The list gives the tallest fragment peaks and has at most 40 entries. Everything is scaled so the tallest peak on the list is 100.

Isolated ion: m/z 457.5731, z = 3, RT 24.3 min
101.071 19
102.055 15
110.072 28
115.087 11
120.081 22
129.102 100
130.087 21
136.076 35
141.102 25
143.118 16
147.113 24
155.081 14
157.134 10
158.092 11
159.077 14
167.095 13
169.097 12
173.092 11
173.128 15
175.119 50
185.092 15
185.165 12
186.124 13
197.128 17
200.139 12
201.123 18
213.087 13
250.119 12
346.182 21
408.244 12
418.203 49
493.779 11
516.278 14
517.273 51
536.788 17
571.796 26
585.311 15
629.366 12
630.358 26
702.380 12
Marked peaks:
ion	m/z
y1 +R	175.119
y3 +NE	418.203
y4 +V	517.273
y5 +L	630.358
y8++ +TD(+57.02)K	516.278
y1-NH3	158.092
y9-NH3++	571.796
Imm-Q	101.071
Imm-E	102.055
Proposed peptide: NPQTD(+57.02)KLVNER
Estimated confidence: low, 40%
Competing matches: NPQTDK(+57.02)LVNER - low, 40%; (+57.02)-NPQTDKLVNER - very low, 10%
Taxon: Equus caballus; Neutral mass: 1369.697 Da

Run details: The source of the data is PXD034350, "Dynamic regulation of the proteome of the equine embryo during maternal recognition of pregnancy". Species: Equus caballus. The sample: material: embryo (conceptus). Proteolysis: trypsin. Peptides were fragmented with HCD and the spectra were recorded on Q Exactive HF.